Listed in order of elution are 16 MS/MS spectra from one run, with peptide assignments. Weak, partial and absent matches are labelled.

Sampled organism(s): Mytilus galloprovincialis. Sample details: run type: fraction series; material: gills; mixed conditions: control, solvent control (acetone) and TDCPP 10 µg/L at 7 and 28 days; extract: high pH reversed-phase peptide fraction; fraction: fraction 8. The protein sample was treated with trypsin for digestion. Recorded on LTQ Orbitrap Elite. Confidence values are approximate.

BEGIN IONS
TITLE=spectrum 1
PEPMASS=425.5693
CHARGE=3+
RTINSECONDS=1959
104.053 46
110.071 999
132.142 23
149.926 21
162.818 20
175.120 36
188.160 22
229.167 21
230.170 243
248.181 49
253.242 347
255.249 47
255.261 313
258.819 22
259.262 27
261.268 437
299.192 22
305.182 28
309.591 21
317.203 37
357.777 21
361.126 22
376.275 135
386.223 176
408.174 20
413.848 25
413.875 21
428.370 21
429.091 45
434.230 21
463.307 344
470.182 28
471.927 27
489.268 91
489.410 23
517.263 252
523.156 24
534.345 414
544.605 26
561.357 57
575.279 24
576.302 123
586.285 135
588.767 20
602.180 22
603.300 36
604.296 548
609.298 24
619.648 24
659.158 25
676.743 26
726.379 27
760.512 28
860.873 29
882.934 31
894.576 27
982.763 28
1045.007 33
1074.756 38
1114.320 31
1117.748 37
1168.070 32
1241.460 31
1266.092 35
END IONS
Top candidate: [TMT6plex]-SS[Dehydrated]MSHASK[TMT6plex] - likely; alternatively [TMT6plex]-S[Dehydrated]SMSHASK[TMT6plex] - long shot; alternatively [TMT6plex]-SSMS[Dehydrated]HASK[TMT6plex] - long shot
Too few site-determining ions to place the modification firmly.
Fragment matches (top candidate): Imm-H at 110.071; b4 at 604.296; y3 at 534.345; y2 at 463.307; b3 at 517.263; tag ion at 230.170; b2 at 386.223; b4-H2O at 586.285; y1 at 376.275; a4 at 576.302; a3 at 489.268; Imm-M at 104.053; b1 at 317.203

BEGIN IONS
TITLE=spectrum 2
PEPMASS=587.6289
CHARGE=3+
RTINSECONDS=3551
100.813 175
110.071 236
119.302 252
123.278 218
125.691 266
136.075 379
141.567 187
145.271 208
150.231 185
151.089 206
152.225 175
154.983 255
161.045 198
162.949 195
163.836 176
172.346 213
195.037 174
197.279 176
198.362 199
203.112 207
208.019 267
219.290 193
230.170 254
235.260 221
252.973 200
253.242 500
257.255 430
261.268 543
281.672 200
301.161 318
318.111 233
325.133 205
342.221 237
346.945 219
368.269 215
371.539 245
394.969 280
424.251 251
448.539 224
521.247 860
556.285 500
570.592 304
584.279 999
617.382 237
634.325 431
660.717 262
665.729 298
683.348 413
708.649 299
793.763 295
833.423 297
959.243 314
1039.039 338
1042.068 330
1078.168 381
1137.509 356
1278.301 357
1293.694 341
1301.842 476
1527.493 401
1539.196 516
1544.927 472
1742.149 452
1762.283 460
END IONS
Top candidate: [TMT6plex]-HGC[Carbamidomethyl]VSGTAQLGYS[Dehydrated]GR - very likely
Calculated mass: 1759.8627 Da; Share of listed intensity explained: 25%
Fragment matches: b3 at 584.279; y5 at 521.247; a3 at 556.285; y6 at 634.325; b4 at 683.348; Imm-Y at 136.075; y3 at 301.161; y8 at 833.423; tag ion at 230.170; b2 at 424.251; Imm-H at 110.071

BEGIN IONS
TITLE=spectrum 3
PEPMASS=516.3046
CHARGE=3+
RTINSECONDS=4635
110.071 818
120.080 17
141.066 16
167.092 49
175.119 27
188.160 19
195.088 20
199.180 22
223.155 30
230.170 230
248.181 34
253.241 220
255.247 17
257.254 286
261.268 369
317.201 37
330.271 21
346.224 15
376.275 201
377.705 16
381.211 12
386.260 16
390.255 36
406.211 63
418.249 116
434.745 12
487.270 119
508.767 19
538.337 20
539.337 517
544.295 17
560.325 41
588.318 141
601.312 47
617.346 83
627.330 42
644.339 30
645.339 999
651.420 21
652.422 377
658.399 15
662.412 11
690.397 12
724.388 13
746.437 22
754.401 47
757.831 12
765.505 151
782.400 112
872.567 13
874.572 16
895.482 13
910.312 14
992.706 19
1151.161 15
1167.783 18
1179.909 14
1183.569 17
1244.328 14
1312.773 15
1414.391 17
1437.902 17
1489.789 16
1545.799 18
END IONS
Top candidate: [TMT6plex]-STS[Dehydrated]TGHLIYK[TMT6plex] - toss-up; alternatively [TMT6plex]-STST[Dehydrated]GHLIYK[TMT6plex] - long shot
Too few site-determining ions to place the modification firmly.
Fragment matches (top candidate): b5 at 645.339; Imm-H at 110.071; y2 at 539.337; y3 at 652.422; tag ion at 230.170; y1 at 376.275; y4 at 765.505; b4 at 588.318; b3 at 487.270; b2 at 418.249; b6 at 782.400; a5 at 617.346; internal GH-CO at 167.092; a6 at 754.401; b5-H2O at 627.330; a4 at 560.325; b1 at 317.201; a2 at 390.255; internal GH at 195.088; b7 at 895.482

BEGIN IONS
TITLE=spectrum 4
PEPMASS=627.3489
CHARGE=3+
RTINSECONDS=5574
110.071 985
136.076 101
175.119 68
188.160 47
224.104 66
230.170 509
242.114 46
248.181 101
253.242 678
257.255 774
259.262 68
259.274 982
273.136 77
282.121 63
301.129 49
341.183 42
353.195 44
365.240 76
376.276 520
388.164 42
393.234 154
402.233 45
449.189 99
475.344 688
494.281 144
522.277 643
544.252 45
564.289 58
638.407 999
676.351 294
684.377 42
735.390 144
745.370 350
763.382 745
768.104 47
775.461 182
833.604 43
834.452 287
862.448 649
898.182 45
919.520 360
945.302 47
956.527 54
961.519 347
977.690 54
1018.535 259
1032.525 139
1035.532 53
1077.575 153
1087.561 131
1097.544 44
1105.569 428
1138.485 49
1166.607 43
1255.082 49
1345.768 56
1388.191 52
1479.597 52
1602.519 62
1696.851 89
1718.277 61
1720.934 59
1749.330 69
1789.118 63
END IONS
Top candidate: [TMT6plex]-YEPGSVVGSHYVK[TMT6plex] - likely
Fragment matches: y3 at 638.407; Imm-H at 110.071; b5 at 763.382; y2 at 475.344; b6 at 862.448; b2 at 522.277; y1 at 376.276; tag ion at 230.170; b9 at 1105.569; y6 at 919.520; b5-H2O at 745.370; b7 at 961.519; b4 at 676.351; a6 at 834.452; b8 at 1018.535; y4 at 775.461; b1 at 393.234; a9 at 1077.575; a2 at 494.281; a5 at 735.390; b9-H2O at 1087.561; Imm-Y at 136.076; internal HY-CO at 273.136; a1 at 365.240; internal PGS-H2O at 224.104; internal GSH at 282.121; internal HY at 301.129; internal PGS at 242.114; internal PGSV at 341.183; internal SHY at 388.164

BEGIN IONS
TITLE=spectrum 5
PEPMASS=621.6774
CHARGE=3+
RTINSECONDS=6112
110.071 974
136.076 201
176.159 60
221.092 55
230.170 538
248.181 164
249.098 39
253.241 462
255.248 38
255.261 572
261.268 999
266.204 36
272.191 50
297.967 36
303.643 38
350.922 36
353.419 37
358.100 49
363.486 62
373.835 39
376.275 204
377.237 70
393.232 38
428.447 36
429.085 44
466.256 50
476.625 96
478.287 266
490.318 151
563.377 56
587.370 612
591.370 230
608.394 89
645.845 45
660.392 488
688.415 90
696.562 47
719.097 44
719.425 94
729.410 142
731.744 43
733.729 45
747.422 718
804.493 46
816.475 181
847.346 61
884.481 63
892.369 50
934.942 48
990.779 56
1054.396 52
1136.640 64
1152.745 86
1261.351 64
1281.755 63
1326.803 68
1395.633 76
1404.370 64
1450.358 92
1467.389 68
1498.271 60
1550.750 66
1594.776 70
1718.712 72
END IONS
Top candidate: [TMT6plex]-FTLS[Dehydrated]SHYGATPNK[TMT6plex] - likely; alternatively [TMT6plex]-FTLSS[Dehydrated]HYGATPNK[TMT6plex] - long shot
Too few site-determining ions to place the modification firmly.
Fragment matches (top candidate): Imm-H at 110.071; b5 at 747.422; y3 at 587.370; tag ion at 230.170; b4 at 660.392; b2 at 478.287; b3 at 591.370; y1 at 376.275; Imm-Y at 136.076; y6 at 816.475; y2 at 490.318; b5-H2O at 729.410; a5 at 719.425; y4 at 688.415; b1 at 377.237; b6 at 884.481; a3 at 563.377; internal YG at 221.092

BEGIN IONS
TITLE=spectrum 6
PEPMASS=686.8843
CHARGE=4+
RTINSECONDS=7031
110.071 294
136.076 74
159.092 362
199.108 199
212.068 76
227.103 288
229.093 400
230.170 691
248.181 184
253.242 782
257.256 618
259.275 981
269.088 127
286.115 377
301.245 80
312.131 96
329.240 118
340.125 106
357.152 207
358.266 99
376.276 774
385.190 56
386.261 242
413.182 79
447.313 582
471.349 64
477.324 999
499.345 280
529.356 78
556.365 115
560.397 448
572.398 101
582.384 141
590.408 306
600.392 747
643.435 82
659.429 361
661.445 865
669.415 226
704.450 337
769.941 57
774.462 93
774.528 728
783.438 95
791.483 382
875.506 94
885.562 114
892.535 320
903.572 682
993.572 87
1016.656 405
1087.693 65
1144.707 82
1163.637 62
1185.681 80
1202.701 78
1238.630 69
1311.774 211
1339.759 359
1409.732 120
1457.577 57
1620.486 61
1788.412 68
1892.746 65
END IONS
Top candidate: no peptide assigned

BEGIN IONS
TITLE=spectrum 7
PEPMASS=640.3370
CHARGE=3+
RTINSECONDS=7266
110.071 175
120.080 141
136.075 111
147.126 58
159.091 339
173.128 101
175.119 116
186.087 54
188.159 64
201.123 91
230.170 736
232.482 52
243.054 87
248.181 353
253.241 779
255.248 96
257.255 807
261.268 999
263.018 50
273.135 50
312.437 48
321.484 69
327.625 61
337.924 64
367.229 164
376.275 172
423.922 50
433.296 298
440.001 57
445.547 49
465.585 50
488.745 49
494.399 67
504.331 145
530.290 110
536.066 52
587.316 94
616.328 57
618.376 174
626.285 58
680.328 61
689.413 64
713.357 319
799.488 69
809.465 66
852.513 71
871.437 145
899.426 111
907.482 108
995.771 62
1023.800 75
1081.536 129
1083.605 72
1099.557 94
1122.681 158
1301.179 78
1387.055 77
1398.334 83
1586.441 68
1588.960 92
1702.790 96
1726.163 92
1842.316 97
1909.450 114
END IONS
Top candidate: [TMT6plex]-HYGS[Dehydrated]GWLSMANAGK[TMT6plex] - very likely
Calculated mass: 1917.9925 Da; Share of listed intensity explained: 37%
Fragment matches: tag ion at 230.170; Imm-W at 159.091; b5 at 713.357; y2 at 433.296; Imm-H at 110.071; y4 at 618.376; y1 at 376.275; b1 at 367.229; a6 at 871.437; y3 at 504.331; b8-H2O at 1081.536; b6 at 899.426; Imm-Y at 136.075; b2 at 530.290; y7 at 907.482; b3 at 587.316; b8 at 1099.557; y5 at 689.413

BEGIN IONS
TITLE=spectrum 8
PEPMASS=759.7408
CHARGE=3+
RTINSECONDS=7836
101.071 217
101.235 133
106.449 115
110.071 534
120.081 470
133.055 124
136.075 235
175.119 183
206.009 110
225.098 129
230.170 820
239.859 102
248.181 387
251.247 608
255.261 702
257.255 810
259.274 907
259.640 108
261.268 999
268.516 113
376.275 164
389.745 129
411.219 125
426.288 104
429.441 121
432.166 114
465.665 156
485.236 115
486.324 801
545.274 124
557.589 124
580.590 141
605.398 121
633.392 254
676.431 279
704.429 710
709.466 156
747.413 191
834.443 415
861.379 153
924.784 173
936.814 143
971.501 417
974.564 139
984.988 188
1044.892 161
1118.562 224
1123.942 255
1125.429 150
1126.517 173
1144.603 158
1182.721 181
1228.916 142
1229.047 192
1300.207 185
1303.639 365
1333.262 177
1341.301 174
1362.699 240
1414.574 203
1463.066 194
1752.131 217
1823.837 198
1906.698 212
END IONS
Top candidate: K[TMT6plex]QFAQAANAFHSWLTATR - very likely
Calculated mass: 2276.2017 Da; Share of listed intensity explained: 36%
Fragment matches: tag ion at 230.170; b2 at 486.324; b4 at 704.429; Imm-H at 110.071; Imm-F at 120.081; y8 at 971.501; y7 at 834.443; y11 at 1303.639; a4 at 676.431; b3 at 633.392; y9 at 1118.562; Imm-Q at 101.071; y6 at 747.413; y1 at 175.119; b7 at 974.564; a3 at 605.398

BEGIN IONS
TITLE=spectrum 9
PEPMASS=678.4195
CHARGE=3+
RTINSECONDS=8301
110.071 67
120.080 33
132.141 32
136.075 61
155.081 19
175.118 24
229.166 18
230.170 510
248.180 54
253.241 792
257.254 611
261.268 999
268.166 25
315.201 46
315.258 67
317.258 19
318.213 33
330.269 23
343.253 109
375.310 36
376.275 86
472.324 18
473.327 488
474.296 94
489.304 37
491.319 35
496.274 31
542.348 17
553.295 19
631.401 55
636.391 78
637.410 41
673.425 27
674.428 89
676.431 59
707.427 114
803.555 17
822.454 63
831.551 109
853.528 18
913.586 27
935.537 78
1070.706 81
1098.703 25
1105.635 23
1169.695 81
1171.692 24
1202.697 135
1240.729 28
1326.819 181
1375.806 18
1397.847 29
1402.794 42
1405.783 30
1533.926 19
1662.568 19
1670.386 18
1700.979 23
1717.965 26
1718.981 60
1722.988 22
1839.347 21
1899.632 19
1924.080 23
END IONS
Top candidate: [TMT6plex]-IMK[TMT6plex]TYTVVPS[Dehydrated]PK[TMT6plex] - likely; alternatively [TMT6plex]-IMK[TMT6plex]T[Dehydrated]YTVVPSPK[TMT6plex] - long shot; alternatively [TMT6plex]-IMK[TMT6plex]TYT[Dehydrated]VVPSPK[TMT6plex] - long shot
Too few site-determining ions to place the modification firmly.
Fragment matches (top candidate): tag ion at 230.170; y2 at 473.327; y9 at 1202.697; b1 at 343.253; b3 at 831.551; b2 at 474.296; y1 at 376.275; a1 at 315.258; Imm-Y at 136.075; y3 at 542.348; a3 at 803.555

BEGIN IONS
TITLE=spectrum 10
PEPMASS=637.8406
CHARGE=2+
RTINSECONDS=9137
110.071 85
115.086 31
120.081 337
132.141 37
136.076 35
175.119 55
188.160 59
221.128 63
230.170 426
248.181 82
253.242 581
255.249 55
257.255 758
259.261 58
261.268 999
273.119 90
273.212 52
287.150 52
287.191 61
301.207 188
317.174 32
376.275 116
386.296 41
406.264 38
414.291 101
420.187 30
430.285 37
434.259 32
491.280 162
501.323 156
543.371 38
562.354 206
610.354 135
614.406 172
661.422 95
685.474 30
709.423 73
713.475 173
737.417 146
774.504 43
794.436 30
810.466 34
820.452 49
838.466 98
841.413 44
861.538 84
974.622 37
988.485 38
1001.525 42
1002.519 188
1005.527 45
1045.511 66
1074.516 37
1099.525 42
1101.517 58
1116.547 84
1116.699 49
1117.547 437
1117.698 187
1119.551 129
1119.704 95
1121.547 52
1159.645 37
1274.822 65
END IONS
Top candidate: [TMT6plex]-GFGFVTFRD - likely
Fragment matches: tag ion at 230.170; Imm-F at 120.081; b3 at 491.280; b5 at 737.417; b6 at 838.466; y2-NH3 at 273.119; a5 at 709.423; b1 at 287.191; b6-H2O at 820.452; y7 at 841.413; a2 at 406.264; y8 at 988.485; a6 at 810.466; b2 at 434.259; y3-NH3 at 420.187

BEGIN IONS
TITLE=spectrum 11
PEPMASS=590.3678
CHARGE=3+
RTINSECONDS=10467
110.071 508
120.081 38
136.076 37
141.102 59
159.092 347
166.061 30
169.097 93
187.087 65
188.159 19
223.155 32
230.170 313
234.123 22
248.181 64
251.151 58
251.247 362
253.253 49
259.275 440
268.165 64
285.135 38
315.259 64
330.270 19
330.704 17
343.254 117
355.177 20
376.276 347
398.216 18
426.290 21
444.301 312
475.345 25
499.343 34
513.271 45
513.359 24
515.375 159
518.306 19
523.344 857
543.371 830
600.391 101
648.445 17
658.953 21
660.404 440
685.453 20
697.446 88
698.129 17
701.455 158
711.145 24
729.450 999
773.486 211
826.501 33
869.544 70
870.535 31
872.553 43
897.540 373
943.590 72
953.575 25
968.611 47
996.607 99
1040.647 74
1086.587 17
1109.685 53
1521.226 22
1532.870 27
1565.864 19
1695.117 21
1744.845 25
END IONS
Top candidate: [TMT6plex]-LTVWPAVLHFK[TMT6plex] - likely
Fragment matches: b4 at 729.450; y2 at 523.344; b3 at 543.371; Imm-H at 110.071; y3 at 660.404; b6 at 897.540; y1 at 376.276; Imm-W at 159.092; tag ion at 230.170; b2 at 444.301; y4 at 773.486; a3 at 515.375; a4 at 701.455; b1 at 343.254; b7 at 996.607; internal PA at 169.097; y7 at 1040.647; y6 at 943.590; a6 at 869.544; internal PAV at 268.165; a1 at 315.259; internal PA-CO at 141.102; internal LH at 251.151; b8 at 1109.685; a7 at 968.611; y5 at 872.553; internal HF at 285.135; Imm-F at 120.081; b5 at 826.501; internal LH-CO at 223.155; b2-H2O at 426.290; internal WPA at 355.177; internal PAVLH at 518.306; internal LHF at 398.216; y3 2+ at 330.704

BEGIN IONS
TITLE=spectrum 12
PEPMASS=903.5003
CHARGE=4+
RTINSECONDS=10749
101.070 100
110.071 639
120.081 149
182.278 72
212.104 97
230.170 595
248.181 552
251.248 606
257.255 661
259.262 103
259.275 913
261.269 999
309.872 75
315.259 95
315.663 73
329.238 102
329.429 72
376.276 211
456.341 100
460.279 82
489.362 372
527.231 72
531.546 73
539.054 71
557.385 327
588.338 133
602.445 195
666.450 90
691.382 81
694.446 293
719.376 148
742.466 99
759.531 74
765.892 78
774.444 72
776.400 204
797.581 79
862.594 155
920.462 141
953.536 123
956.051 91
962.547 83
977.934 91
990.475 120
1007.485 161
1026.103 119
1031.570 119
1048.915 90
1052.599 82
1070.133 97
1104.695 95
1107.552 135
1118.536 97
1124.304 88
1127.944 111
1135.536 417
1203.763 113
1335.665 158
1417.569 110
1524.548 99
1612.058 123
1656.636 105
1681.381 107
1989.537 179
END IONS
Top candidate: [TMT6plex]-VMQMGSGSQISHSVEFDK[TMT6plex]VNQFLILK[TMT6plex] selected as M+1 - near certain
Calculated mass: 3608.9667 Da; Share of listed intensity explained: 36%
Fragment matches: Imm-H at 110.071; tag ion at 230.170; b9 at 1135.536; y2 at 489.362; y1 at 376.276; b5 at 776.400; y3 at 602.445; b8 at 1007.485; b11 at 1335.665; y5 at 862.594; Imm-F at 120.081; b4 at 719.376; b7 at 920.462; a9 at 1107.552; b3 at 588.338; y8 at 1203.763; b1 at 329.238; Imm-Q at 101.070; y7 at 1104.695; b2 at 460.279; a4 at 691.382

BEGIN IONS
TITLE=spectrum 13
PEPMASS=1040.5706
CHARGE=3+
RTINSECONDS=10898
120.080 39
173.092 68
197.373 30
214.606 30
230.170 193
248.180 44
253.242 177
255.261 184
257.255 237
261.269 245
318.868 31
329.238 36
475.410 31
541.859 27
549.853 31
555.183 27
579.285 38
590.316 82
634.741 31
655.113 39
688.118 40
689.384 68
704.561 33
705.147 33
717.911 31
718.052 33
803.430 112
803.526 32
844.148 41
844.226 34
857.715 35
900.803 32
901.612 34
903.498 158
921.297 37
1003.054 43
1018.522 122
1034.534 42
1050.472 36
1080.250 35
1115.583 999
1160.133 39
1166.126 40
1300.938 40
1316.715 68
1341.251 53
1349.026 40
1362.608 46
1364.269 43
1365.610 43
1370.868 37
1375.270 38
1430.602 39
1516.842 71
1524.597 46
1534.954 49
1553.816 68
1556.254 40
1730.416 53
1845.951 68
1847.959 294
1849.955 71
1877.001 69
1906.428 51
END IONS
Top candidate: [TMT6plex]-VC[Carbamidomethyl]TVNPSVRPVQPLIDPDRINSIFGP - very likely
Calculated mass: 3118.6800 Da; Share of listed intensity explained: 39%
Fragment matches: y10 at 1115.583; tag ion at 230.170; y8 at 903.498; y9 at 1018.522; b5 at 803.430; b3 at 590.316; y14 at 1553.816; y2 at 173.092; b4 at 689.384; b16 2+ at 1003.054; Imm-F at 120.080; b1 at 329.238

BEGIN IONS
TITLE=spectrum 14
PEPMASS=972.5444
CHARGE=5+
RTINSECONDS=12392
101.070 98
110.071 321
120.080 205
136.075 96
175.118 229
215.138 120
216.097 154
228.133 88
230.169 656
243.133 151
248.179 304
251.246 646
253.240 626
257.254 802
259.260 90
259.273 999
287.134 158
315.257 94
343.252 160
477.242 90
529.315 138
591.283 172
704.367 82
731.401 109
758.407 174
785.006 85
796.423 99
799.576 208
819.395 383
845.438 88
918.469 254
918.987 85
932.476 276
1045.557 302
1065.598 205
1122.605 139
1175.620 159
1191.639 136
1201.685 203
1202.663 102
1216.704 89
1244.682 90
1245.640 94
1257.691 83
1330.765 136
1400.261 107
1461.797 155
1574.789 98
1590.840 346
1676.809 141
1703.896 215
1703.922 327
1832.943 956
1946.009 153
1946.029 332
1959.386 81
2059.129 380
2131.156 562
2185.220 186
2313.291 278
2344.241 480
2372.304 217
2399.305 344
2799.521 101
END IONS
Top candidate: [TMT6plex]-IVK[TMT6plex]PQGEK[TMT6plex]PDEFEQSISQALLELEMNSDLK[TMT6plex]QQLR selected as M+1 - very likely
Calculated mass: 4856.6769 Da; Share of listed intensity explained: 36%
Fragment matches: y13 at 1832.943; tag ion at 230.169; y15 at 2059.129; y11 at 1590.840; y14 at 1946.029; y12 at 1703.922; b14 at 2313.291; y1 at 175.118; b3 at 799.576; Imm-F at 120.080; y16 2+ at 1065.598; b13 at 2185.220; b1 at 343.252; internal SQA at 287.134; y10 at 1461.797; y9 at 1330.765; y10 2+ at 731.401; b19 2+ at 1400.261; b19 at 2799.521; Imm-Q at 101.070; a1 at 315.257; y8 at 1216.704

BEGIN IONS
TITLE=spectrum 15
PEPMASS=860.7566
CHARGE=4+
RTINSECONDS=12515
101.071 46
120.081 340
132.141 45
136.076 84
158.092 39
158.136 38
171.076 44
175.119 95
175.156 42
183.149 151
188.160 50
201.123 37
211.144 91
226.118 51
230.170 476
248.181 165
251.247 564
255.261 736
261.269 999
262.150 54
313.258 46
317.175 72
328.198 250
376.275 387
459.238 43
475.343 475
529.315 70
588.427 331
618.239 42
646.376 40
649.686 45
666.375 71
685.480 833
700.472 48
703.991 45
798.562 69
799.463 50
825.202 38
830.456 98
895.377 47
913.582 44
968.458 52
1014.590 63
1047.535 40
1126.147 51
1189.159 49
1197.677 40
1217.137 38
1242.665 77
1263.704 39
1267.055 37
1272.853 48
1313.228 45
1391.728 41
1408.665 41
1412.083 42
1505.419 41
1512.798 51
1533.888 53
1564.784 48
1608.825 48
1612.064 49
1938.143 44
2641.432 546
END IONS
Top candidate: [TMT6plex]-NDK[TMT6plex]WQLLTRPLSLPEFEDLPLVK[TMT6plex] selected as M+1 - very likely
Calculated mass: 3437.9895 Da; Share of listed intensity explained: 42%
Fragment matches: y4 at 685.480; b18 at 2641.432; tag ion at 230.170; y2 at 475.343; y1 at 376.275; Imm-F at 120.081; y3 at 588.427; y5 at 798.562; b3-NH3 at 799.463; Imm-Q at 101.071; y6 at 913.582; b2 at 459.238; internal PEFED at 618.239; b17 2+ at 1263.704

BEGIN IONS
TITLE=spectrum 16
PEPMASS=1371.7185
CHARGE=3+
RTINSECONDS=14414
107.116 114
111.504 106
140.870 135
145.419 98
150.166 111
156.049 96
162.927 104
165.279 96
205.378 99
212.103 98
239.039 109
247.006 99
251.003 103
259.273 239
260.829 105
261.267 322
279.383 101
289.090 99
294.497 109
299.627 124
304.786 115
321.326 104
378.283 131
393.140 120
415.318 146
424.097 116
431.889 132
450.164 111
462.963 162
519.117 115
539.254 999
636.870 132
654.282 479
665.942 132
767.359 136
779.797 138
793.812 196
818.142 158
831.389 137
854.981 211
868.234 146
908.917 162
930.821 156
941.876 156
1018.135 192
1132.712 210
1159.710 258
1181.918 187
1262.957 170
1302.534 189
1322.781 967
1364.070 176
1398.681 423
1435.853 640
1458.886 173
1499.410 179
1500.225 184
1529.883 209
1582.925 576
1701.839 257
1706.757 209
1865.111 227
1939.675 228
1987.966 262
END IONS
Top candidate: [TMT6plex]-FNK[TMT6plex]PTLYIFPGSEGDSSLFGVSGFNLLIN[Deamidated]GGYSR - very likely
Calculated mass: 4112.1301 Da; Share of listed intensity explained: 36%
Fragment matches: y5 at 539.254; b7 at 1322.781; b8 at 1435.853; b9 at 1582.925; y6 at 654.282; y13 at 1398.681; b6 at 1159.710; y16 at 1701.839; y7 at 767.359